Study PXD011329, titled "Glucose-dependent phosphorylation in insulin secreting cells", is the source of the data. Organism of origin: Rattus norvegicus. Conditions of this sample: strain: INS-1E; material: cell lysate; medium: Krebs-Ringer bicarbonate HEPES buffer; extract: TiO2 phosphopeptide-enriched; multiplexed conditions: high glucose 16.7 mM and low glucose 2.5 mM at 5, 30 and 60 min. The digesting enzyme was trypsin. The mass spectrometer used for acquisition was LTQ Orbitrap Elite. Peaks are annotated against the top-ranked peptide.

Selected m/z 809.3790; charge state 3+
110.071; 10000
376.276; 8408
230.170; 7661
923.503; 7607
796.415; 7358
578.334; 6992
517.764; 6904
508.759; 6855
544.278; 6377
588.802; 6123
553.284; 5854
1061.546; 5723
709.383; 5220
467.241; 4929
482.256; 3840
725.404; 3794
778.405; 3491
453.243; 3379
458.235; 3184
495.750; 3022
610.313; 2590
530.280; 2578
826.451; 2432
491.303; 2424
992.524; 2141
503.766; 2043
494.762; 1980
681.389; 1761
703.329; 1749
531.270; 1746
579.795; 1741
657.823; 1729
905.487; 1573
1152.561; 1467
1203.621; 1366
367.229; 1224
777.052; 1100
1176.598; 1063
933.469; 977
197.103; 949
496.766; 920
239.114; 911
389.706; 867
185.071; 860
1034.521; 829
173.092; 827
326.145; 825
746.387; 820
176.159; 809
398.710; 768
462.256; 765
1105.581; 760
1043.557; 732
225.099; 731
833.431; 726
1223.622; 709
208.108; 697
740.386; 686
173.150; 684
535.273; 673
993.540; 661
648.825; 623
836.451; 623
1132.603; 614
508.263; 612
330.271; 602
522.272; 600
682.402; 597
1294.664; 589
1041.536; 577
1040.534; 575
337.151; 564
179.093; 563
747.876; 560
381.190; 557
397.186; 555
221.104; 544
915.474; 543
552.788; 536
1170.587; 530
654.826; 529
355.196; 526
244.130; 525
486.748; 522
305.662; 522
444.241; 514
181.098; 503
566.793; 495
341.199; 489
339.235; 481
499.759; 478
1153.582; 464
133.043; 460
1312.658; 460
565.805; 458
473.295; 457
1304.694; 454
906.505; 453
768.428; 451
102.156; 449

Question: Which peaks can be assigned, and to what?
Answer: 376.276 = y1, 491.303 = y2, 578.334 = y3, 725.404 = y4, 826.451 = y5, 923.503 = y6, 462.256 = y6^2, 367.229 = b1, 482.256 = b2, 610.313 = b4, 305.662 = b4^2, 709.383 = b5, 355.196 = b5^2, 796.415 = b6, 398.710 = b6^2, 933.469 = b7, 467.241 = b7^2, 1034.521 = b8, 517.764 = b8^2, 1176.598 = b10, 588.802 = b10^2, 473.295 = y2-18, 905.487 = y6-18, 992.524 = y7-98, 496.766 = y7-98^2, 1152.561 = y8-98, 778.405 = b6-18, 389.706 = b6-18^2, 458.235 = b7-18^2, 508.759 = b8-18^2, 544.278 = b9-18^2, 579.795 = b10-18^2, 703.329 = b12-98^2, 339.235 = a1, 681.389 = a5, 173.092 = internal TA, 197.103 = internal SH-28, 221.104 = internal HT-18, 225.099 = internal SH, 239.114 = internal HT, 244.130 = internal GVS, 326.145 = internal SHT, 381.190 = internal GVSH, 397.186 = internal SHTA, 110.071 = H immonium, 133.043 = C(cam) immonium, 230.170 = tag ion

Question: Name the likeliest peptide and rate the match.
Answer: (+229.16)-HDAGVSHTAAC(+57.02)S(+79.97)PTFSDK(+229.16)
Assignment confidence: 99%

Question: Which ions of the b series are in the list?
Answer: b1, b2, b4, b5, b6, b7, b8 and b10.